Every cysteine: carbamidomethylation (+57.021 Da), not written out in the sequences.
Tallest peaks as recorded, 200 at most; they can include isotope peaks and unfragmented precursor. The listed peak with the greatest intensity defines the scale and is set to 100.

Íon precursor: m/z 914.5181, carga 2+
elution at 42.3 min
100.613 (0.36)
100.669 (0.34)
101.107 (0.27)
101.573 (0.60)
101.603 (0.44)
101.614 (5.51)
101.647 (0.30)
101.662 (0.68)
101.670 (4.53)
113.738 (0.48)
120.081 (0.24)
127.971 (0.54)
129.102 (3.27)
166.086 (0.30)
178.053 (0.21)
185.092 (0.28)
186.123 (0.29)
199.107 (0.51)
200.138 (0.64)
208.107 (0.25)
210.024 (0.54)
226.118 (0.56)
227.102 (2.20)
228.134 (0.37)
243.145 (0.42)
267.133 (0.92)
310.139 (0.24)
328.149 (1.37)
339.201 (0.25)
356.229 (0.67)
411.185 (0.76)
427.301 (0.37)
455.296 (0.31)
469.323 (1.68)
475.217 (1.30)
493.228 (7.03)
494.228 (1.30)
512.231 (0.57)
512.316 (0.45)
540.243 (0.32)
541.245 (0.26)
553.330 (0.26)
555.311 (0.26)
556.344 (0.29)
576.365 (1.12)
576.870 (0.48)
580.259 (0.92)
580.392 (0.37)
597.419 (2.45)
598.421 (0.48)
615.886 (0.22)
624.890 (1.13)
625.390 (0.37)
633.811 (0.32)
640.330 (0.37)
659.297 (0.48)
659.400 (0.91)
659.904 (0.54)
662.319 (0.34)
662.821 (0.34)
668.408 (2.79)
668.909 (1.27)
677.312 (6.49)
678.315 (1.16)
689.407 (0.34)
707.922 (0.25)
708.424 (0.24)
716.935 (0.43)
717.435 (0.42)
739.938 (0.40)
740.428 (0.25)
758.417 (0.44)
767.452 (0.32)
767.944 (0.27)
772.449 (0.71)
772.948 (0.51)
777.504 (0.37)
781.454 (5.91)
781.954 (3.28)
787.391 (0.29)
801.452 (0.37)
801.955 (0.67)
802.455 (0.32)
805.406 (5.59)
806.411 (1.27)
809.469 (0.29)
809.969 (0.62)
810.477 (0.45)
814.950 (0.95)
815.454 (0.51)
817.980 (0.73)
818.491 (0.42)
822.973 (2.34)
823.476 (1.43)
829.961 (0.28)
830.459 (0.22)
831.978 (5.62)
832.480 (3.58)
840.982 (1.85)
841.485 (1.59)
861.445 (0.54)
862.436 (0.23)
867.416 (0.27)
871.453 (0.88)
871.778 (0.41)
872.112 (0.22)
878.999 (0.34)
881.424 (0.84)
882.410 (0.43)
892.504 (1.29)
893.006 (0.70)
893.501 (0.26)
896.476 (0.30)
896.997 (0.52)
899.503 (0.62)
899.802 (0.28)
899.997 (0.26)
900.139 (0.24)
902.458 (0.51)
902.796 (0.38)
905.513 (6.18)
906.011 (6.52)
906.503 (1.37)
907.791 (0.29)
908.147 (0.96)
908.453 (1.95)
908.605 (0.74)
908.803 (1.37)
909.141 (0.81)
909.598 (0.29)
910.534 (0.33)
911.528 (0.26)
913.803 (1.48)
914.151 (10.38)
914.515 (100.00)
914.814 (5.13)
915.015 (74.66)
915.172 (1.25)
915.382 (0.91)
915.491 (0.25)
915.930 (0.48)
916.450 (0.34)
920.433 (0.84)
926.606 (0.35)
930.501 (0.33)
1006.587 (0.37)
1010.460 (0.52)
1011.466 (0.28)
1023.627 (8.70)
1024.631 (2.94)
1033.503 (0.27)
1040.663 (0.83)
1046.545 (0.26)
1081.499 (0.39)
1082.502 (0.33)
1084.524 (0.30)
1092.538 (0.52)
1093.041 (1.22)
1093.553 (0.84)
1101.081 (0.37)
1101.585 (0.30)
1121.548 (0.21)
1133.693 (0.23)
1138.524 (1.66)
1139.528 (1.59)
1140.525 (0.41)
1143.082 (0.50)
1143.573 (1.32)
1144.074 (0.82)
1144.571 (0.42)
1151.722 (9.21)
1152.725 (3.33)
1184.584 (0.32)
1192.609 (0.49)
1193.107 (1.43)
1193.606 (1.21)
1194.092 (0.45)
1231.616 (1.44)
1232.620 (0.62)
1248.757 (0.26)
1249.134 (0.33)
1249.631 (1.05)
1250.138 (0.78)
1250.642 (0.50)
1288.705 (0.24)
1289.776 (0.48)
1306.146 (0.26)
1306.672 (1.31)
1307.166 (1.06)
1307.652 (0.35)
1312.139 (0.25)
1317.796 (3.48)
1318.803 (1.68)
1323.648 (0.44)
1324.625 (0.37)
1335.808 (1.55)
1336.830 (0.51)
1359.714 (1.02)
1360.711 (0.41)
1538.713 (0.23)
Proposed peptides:
- AKIRKPTLDKPSPETF 99%
Modified residues: none
Chemical formula: C83H138N22O24
Calculated monoisotopic mass: 1827.0254 Da
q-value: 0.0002
From protein: Very-long-chain 3-oxoacyl-CoA reductase (HSD17B12, Q53GQ0)
Observed mass: 1827.022 Da
Residues whose order the peaks leave open: P6-L8
What each peak is: 914.515 -> precursor++; 915.015 -> precursor++ isotope; 1151.722 -> b10; 1023.627 -> b9; 493.228 -> y4; 906.011 -> precursor-H2O++ isotope; 677.312 -> y6; 905.513 -> precursor-H2O++; 781.454 -> b14++; 831.978 -> b15++; 805.406 -> y7; 832.480 -> b15++ isotope; 1317.796 -> b12-H2O; 1152.725 -> b10 isotope; 781.954 -> b14++ isotope; 1024.631 -> b9 isotope; 668.408 -> b12++; 597.419 -> b5; 822.973 -> b15-H2O++; 227.102 -> internal-PE; 1318.803 -> b12-H2O isotope; 469.323 -> b4; 1335.808 -> b12; 1231.616 -> y11; 823.476 -> b15-H2O++ isotope; 328.149 -> internal-PET; 475.217 -> y4-H2O; 494.228 -> y4 isotope; 806.411 -> y7 isotope; 668.909 -> b12++ isotope; 678.315 -> y6 isotope; 624.890 -> b11++; 576.365 -> b10++; 1359.714 -> y12; 814.950 -> y14++; 580.259 -> y5; 267.133 -> y2; 659.400 -> b12-H2O++; 920.433 -> y8; 411.185 -> internal-PSPE; 908.605 -> b8; 772.449 -> b14-H2O++; 200.138 -> b2; 1232.620 -> y11 isotope; 512.231 -> internal-PSPET; 659.904 -> b12-H2O++ isotope; 772.948 -> b14-H2O++ isotope; 815.454 -> y14++ isotope; 199.107 -> internal-PT; 598.421 -> b5 isotope; 576.870 -> b10++ isotope; 659.297 -> y6-H2O; 512.316 -> b9++; 758.417 -> y13++; 716.935 -> b13++; 717.435 -> b13++ isotope; 1360.711 -> y12 isotope; 777.504 -> b7-H2O; 580.392 -> b5-NH3; 625.390 -> b11++ isotope; 878.999 -> y15++; 166.086 -> y1; 787.391 -> y7-H2O; 185.092 -> internal-PS; 101.107 -> imm. K; 555.311 -> internal-PTLDK; 707.922 -> b13-H2O++; 708.424 -> b13-H2O++ isotope; 120.081 -> imm. F; 310.139 -> internal-PET-H2O; 615.886 -> b11-H2O++

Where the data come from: Sample: Homo sapiens. Conditions of this sample: material: prefrontal cortex, sarkosyl-insoluble filament extract; clinical group: FTLD-TDP type C; extract: sarkosyl-insoluble, chymotrypsin digest; fraction: 1. Proteins were proteolysed with chymotrypsin. The mass spectrometer used was Q Exactive Plus, with HCD as the fragmentation method.